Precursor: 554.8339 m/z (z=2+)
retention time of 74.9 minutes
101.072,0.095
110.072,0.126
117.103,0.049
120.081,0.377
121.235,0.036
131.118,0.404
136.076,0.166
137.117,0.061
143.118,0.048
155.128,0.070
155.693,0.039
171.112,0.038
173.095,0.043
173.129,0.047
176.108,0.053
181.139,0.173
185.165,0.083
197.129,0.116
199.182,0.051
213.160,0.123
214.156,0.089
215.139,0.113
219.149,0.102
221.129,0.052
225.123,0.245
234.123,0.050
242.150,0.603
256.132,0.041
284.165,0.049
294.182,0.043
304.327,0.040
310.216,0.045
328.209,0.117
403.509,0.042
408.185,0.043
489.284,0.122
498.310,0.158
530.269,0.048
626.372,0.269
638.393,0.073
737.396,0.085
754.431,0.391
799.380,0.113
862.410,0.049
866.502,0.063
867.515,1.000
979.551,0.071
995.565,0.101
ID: LQLQQGLFR[Label:13C(6)] - 99%
PTMs: a heavy SILAC label on R9; Calculated monoisotopic mass: 1107.6496 Da; Mass error: +3.3 ppm; Share of listed intensity explained: 58%; Cleavages seen: 7 of 8; Protein's organism: Homo sapiens; Stretches of unproven order: G6-L7
Fragment assignments:
ion	m/z
imm. Q	101.072
imm. F	120.081
internal GL-CO	143.118
internal GL	171.112
y1	181.139
a2	214.156
b2-NH3	225.123
b2	242.150
y2	328.209
y4	498.310
y5	626.372
y6	754.431
y7	867.515
y8	995.565

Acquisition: Sample: Homo sapiens. The peptides result from digestion with trypsin. Fragmentation by HCD; spectra measured on Q Exactive.